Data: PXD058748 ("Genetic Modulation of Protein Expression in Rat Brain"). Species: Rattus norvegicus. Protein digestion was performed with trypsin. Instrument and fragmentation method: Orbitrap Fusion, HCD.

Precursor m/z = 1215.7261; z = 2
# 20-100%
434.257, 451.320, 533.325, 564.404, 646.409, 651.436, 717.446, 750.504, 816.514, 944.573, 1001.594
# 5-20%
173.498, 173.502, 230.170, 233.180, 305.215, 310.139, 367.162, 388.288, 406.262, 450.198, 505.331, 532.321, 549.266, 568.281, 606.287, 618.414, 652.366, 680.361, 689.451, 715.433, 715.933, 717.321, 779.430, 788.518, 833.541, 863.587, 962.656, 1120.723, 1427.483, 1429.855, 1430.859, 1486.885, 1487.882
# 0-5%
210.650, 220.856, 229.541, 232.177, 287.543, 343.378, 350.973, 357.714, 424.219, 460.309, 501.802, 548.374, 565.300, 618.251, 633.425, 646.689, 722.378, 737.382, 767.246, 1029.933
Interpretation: (+304.21)-EVIAVQGPPDGTVLVSIK(+304.21) [confident, 99%]
Modifications: a TMTpro tag on the N-terminus and a TMTpro tag on K18; Calculated monoisotopic mass: 2429.4391 Da; Precursor mass error: -0.6 ppm; Bonds covered: 14 of 17; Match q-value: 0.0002; Source protein: Synaptojanin-1 (Synj1, Q62910); Residues: 884-901
Labelled peaks: 717.446 = b4, 646.409 = b3, 434.257 = b1, 533.325 = b2, 451.320 = y1, 651.436 = y3, 816.514 = b5, 944.573 = b6, 750.504 = y4, 564.404 = y2, 1001.594 = b7, 863.587 = y5, 305.215 = cleaved tag, 505.331 = a2, 406.262 = a1, 715.933 = y11++ iso1, 1120.723 = y8, 618.414 = a3, 715.433 = y11++, 1487.882 = y12 iso1, 367.162 = int(GPPD), 310.139 = int(PPD), 788.518 = a5, 1486.885 = y12, 1429.855 = y11, 689.451 = a4, 962.656 = y6, 633.425 = y3-H2O